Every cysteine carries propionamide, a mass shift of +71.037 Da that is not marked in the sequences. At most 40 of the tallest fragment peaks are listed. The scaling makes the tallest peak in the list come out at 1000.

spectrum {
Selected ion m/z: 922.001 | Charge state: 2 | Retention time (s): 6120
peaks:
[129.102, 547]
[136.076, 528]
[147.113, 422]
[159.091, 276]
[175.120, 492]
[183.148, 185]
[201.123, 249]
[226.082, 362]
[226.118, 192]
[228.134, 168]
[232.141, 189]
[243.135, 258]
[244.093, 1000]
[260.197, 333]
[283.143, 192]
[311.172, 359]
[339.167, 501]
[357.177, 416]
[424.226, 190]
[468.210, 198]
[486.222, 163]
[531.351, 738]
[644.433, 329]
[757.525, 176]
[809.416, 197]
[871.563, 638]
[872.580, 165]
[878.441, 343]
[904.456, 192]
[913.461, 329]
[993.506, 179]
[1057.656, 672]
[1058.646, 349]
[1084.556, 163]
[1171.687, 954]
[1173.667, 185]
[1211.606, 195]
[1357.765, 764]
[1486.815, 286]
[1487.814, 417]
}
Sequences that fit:
1. ENLEWNWNLIGTILK (very likely)
Calculated monoisotopic mass: 1841.9676 Da
Cleavages seen: 10 of 14
Protein's organism: Homo sapiens
Marked peaks: y1-H2O 129.102, y1 147.113, immonium W 159.091, b2-H2O 226.082, NL internal 228.134, LE internal 243.135, b2 244.093, y2 260.197, b3-H2O 339.167, b3 357.177, b4-H2O 468.210, b4 486.222, y5 531.351, y6 644.433, y7 757.525, y8 871.563, y10 1171.687, y11 1357.765, y12 1486.815, y12 isotope 1487.814

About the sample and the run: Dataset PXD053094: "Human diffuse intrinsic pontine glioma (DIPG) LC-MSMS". Sample organism: Homo sapiens. The sample was digested using trypsin. MS2 spectra: HCD, acquired on Q Exactive HF.